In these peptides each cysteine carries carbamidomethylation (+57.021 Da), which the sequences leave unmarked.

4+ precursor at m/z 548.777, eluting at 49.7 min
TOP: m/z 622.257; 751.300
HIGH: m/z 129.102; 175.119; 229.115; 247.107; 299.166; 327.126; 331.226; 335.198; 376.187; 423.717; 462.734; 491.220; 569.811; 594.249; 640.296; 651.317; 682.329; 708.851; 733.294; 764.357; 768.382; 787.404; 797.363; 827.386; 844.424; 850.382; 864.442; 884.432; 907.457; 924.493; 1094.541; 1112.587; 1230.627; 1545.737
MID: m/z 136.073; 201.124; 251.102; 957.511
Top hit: ELQSQIKDTSVIVEMDNSR
Reliability: probable
Chemical formula: C90H154N26O35S | Bonds covered: 6 of 18 | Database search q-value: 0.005 | Order not shown by the fragments: E1-I12, N17-S18
Interpreted peaks:
175.119 → y1
376.187 → y3
462.734 → b8-18(2+)
491.220 → y4
622.257 → y5
682.329 → b6-17
733.294 → y6-18
751.300 → y6
850.382 → y7
924.493 → b8-18

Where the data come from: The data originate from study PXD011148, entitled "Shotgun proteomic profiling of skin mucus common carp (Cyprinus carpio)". Sample origin: Cyprinus carpio. Conditions of this sample: material: skin mucus; treatment: Ichthyophthirius multifiliis exposure by cohabitation; time: 1 day post-exposure; group: exposed 1 day. Proteolytic enzyme: trypsin. Data were collected on TripleTOF 5600.